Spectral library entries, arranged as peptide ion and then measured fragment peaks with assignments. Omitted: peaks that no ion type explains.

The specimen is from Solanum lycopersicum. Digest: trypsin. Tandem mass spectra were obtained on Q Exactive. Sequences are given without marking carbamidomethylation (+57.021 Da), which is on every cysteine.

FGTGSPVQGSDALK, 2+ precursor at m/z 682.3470
120.081; 62% [imm. F]
129.102; 61% [y1-H2O]
130.086; 8% [y1-NH3]
147.112; 38% [y1]
159.077; 11% [GT internal]
205.097; 23% [b2]
331.233; 8% [y3]
432.186; 11% [b5-H2O]
457.750; 23% [y9^2]
590.317; 30% [y6]
701.348; 14% [y7-NH3]
718.372; 30% [y7]
914.494; 100% [y9]
1001.520; 12% [y10]
1058.550; 25% [y11]
Confidence: secure, 99%

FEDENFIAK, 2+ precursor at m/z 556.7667
120.081; 100% [imm. F]
129.103; 17% [y1-H2O]
130.087; 3% [y1-NH3]
147.113; 11% [y1]
201.123; 2% [y2-NH3]
218.150; 8% [y2]
244.094; 2% [EN internal]
245.078; 4% [ED internal]
249.123; 31% [a2]
277.121; 5% [b2]
331.234; 6% [y3]
359.122; 13% [DEN internal]
392.147; 2% [b3]
506.190; 10% [DENF internal]
617.217; 2% [b5-H2O]
635.234; 2% [b5]
721.389; 2% [y6]
836.417; 17% [y7]
947.455; 2% [y8-H2O]
965.466; 7% [y8]
Confidence: secure, 99%

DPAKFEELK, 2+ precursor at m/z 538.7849
120.081; 26% [imm. F]
129.102; 100% [y1-H2O]
130.086; 44% [y1-NH3]
141.102; 21% [PA-CO internal]
147.113; 63% [y1]
169.097; 13% [PA internal]
185.092; 37% [a2]
200.139; 13% [AK internal]
213.088; 24% [b2]
242.186; 11% [y2-H2O]
260.197; 40% [y2]
266.114; 16% [b3-H2O]
277.118; 4% [FE internal]
284.124; 21% [b3]
297.192; 6% [PAK internal]
371.232; 6% [y3-H2O]
389.240; 5% [y3]
397.226; 5% [y6^2]
405.214; 6% [KFE internal]
406.161; 18% [FEE internal]
481.272; 70% [y8^2]
518.282; 12% [y4]
529.781; 5% [parent-H2O^2]
530.276; 19% [parent-NH3^2]
534.254; 5% [KFEE internal]
647.343; 12% [y5-H2O]
665.352; 42% [y5]
688.326; 4% [b6]
702.345; 15% [PAKFEE internal]
793.445; 45% [y6]
817.376; 14% [b7]
864.486; 46% [y7]
Confidence: secure, 99%